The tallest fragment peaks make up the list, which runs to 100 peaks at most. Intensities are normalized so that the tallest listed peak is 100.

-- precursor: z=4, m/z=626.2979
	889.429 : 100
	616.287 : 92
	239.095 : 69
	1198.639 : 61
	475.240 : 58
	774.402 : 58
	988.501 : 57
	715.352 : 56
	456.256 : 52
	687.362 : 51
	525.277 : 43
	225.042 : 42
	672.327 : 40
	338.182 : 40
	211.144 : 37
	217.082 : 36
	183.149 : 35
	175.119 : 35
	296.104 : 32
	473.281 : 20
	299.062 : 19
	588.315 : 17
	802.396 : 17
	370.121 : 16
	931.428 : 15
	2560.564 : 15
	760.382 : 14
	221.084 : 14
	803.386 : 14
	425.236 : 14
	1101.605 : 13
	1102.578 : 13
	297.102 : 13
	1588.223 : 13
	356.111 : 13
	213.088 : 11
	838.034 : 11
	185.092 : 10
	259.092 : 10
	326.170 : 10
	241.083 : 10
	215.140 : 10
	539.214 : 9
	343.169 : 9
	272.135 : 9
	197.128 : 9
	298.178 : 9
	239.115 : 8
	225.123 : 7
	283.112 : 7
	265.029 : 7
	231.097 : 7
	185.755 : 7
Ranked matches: {"DRALC[+57.0215]VSEEEDPLVDWIHYR": "high, 99%"}
Formula: C109H164N30O36S | Calculated mass: 2501.1645 Da | Precursor mass error: -0.8 ppm | Matched intensity: 63% | Backbone bonds with an ion: 13 of 19 | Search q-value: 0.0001 | Precursor neutral mass: 2501.162 Da | Residues the ladder does not order: D1-R2, S7-E8, E9-D11, P12-L13, W16-I17
Peak assignments:
- y1+ +R, 175.119
- y2+ +Y, 338.182
- y3+ +H, 475.240
- y5+ +WI, 774.402
- y6+ +D, 889.429
- y7+ +V, 988.501
- y9+ +PL, 1198.639
- b2+ +DR, 272.135
- b3+ +A, 343.169
- b4+ +L, 456.256
- b5+ +C[+57.0215], 616.287
- b6+ +V, 715.352
- b8+ +SE, 931.428
- a6+, 687.362
- int(PL-CO), 183.149
- int(DP-CO), 185.092
- int(PL), 211.144
- int(DP), 213.088
- int(SE), 217.082
- int(EE-CO), 231.097
- int(EE-H2O), 241.083
- int(EE), 259.092
- int(DPL), 326.170
- int(DPLV), 425.236

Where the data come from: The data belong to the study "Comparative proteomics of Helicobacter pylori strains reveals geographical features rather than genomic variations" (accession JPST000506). Sample conditions: organism: Helicobacter pylori. Proteins were digested with trypsin.